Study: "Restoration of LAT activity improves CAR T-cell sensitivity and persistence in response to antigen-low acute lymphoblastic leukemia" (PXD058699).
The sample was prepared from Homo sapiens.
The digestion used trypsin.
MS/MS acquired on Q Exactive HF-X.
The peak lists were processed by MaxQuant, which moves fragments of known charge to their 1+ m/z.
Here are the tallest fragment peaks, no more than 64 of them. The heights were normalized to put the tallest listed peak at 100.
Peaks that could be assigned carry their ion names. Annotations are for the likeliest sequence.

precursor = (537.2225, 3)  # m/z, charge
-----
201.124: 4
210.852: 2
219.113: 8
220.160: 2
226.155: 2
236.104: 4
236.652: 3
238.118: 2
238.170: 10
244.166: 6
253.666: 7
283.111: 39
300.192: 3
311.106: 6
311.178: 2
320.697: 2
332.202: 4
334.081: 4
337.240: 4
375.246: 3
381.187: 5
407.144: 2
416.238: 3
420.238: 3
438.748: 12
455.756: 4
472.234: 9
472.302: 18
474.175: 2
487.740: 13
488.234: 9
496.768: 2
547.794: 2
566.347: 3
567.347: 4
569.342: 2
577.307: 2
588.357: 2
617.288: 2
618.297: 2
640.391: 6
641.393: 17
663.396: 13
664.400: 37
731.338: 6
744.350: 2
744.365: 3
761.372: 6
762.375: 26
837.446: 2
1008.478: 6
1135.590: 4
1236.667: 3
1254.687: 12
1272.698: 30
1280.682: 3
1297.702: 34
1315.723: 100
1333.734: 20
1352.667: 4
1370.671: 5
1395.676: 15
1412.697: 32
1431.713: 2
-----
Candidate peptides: no confident match
Neutral mass: 1608.646 Da